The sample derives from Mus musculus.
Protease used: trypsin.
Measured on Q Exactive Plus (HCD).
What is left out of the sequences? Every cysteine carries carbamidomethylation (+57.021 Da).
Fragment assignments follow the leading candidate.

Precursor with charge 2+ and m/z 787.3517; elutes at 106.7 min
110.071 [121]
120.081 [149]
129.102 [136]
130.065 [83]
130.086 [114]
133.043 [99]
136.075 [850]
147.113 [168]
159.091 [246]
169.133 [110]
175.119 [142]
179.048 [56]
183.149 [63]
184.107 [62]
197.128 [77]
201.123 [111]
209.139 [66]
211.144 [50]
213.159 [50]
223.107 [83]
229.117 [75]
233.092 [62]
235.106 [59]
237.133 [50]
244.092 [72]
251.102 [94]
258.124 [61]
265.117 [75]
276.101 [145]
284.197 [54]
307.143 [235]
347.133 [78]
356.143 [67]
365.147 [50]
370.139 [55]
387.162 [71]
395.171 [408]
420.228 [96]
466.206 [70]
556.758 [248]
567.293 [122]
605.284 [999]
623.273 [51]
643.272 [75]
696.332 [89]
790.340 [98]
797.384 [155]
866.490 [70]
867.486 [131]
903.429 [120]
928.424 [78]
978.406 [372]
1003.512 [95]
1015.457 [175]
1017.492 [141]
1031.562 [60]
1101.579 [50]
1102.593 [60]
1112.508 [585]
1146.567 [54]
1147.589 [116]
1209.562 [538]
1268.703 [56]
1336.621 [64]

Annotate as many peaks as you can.
147.11,y1
307.14,y2
420.23,y3
567.29,y4
696.33,y5
797.38,y6
928.42,y7
1015.46,y8
1112.51,y9
556.76,y9++
1209.56,y10
605.28,y10++
251.10,b2
365.15,b3
129.10,y1-H2O
130.09,y1-NH3
233.09,b2-H2O
347.13,b3-H2O
223.11,a2
643.27,internal-PPSMTE
120.08,imm F
133.04,imm C(cam)
136.08,imm Y

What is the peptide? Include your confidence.
- YSNPPSMTEFLCK (confidence 99%)

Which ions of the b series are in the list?
b2 and b3.

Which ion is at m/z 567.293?
m/z 567.293, ion y4, the last 4 residues (FLCK), charge 1+.

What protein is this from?
1-acyl-sn-glycerol-3-phosphate acyltransferase epsilon (Agpat5, Q9D1E8), residues 242 to 254.

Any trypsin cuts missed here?
Zero missed sites.